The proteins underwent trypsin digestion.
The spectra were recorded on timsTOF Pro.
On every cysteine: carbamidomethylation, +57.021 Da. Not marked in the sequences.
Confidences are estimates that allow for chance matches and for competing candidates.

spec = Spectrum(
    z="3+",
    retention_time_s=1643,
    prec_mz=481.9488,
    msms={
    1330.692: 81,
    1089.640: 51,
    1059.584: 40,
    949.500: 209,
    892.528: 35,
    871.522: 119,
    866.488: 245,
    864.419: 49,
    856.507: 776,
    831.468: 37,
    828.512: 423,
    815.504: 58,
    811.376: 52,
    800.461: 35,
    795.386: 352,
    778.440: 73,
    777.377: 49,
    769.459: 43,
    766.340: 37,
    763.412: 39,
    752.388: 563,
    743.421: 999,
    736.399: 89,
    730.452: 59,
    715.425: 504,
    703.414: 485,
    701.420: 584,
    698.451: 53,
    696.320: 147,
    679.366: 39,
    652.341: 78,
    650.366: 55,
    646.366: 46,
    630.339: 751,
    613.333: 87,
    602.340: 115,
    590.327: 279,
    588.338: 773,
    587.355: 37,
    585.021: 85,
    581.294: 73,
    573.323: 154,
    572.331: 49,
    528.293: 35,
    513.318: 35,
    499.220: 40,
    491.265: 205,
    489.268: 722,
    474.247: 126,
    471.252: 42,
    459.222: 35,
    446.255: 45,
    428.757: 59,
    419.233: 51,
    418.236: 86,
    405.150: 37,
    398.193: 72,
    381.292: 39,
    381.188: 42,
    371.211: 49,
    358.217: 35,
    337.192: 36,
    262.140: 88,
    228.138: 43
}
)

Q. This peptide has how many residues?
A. The peptide has 14 residues.

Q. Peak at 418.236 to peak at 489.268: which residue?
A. The two peaks differ by 71.032; this matches alanine (A), residue mass 71.037.

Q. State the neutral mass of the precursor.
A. Computed: 1442.825 Da. Method: (m/z − 1.00728) × 3.

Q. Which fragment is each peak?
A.
y2	262.140
y4	418.236
y5	489.268
y6	588.338
y7	701.420
y9	871.522
b4	474.247
b5	573.323
b6	630.339
b7	743.421
b8	856.507
b8++	428.757
y5-H2O	471.252
a4	446.255
a6	602.340
a7	715.425
a8	828.512

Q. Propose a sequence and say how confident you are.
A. RPYGVGLLVAGVDK - firm, 99%

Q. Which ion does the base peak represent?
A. m/z 743.421 is labelled b7, which refers to the first 7 residues (RPYGVGL), charge 1+.

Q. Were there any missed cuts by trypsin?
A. No missed cleavages.